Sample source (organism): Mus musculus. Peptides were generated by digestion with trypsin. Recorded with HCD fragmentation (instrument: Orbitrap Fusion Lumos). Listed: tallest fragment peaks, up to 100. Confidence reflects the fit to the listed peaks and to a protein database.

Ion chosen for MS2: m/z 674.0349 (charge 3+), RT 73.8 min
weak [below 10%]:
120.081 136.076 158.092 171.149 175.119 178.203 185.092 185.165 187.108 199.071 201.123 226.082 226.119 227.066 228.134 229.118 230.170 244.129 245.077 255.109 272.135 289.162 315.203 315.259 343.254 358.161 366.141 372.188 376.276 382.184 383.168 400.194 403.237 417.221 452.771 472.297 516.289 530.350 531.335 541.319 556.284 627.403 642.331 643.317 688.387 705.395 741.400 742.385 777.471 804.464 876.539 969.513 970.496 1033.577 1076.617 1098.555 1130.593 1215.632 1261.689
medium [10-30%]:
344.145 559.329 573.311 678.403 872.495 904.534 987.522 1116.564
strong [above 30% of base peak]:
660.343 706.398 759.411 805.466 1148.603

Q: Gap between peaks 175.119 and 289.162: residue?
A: The residue mass of asparagine (N) is 114.043, which matches the gap of 114.043.

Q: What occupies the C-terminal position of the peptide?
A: Arginine [R].

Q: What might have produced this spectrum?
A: [TMT6plex]-IESFVVEDIVSGVQNR
Confidence in the match: 0.99
Not ruled out: none found

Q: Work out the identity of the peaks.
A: 120.081 immonium F | 158.092 y1-NH3 | 175.119 y1 | 187.108 internal VS | 201.123 internal VE-CO | 226.119 internal VSG-H2O | 227.066 internal ED-H2O | 228.134 internal VQ | 229.118 internal VE | 230.170 cleaved tag | 244.129 internal VSG | 245.077 internal ED | 272.135 y2-NH3 | 289.162 y2 | 315.259 a1 | 343.254 b1 | 344.145 internal VED | 358.161 internal EDI | 372.188 internal SGVQ | 400.194 y3-NH3 | 417.221 y3 | 472.297 b2 | 516.289 y4 | 531.335 a3 | 541.319 b3-H2O | 556.284 y5-NH3 | 559.329 b3 | 573.311 y5 | 642.331 y6-H2O | 643.317 y6-NH3 | 660.343 y6 | 678.403 a4 | 688.387 b4-H2O | 706.398 b4 | 741.400 y7-H2O | 742.385 y7-NH3 | 759.411 y7 | 777.471 a5 | 805.466 b5 | 872.495 y8 | 876.539 a6 | 904.534 b6 | 969.513 y9-H2O | 970.496 y9-NH3 | 987.522 y9 | 1033.577 b7 | 1098.555 y10-H2O | 1116.564 y10 | 1130.593 b8-H2O | 1148.603 b8 | 1215.632 y11 | 1261.689 b9

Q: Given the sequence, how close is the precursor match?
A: We calculate m/z 674.0353, so the error is -0.5 ppm.

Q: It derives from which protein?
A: Antiviral innate immune response receptor RIG-I (Rigi, Q6Q899), residues 890 to 905.

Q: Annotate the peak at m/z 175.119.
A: The peak at m/z 175.119 belongs to y1, i.e. the last residue (R), charge 1+.

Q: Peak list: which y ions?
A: y1, y2, y3, y4, y5, y6, y7, y8, y9, y10 and y11.